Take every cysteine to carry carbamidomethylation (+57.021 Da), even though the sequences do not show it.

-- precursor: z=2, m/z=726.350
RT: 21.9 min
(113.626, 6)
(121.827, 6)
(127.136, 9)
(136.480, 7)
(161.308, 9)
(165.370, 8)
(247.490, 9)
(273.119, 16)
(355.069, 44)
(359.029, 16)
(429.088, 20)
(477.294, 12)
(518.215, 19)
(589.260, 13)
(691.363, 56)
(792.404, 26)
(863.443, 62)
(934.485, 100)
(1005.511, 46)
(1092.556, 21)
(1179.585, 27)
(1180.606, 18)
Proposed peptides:
1) SGQSSAAATPSTTGTK, 90%
Explained intensity: 70%; Bonds covered: 7 of 15; Protein match: C-Jun-amino-terminal kinase-interacting protein 3 (MAPK8IP3, Q9UPT6); Location: 257-272; Species: Homo sapiens; Observed mass: 1450.685 Da
Fragment assignments: 273.12 b3; 518.22 b6; 589.26 b7; 691.36 y7; 792.40 y8; 863.44 y9; 934.49 y10; 1005.51 y11; 1092.56 y12; 1179.59 y13

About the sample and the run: Organism of origin: Homo sapiens. Peptide fragmentation: HCD.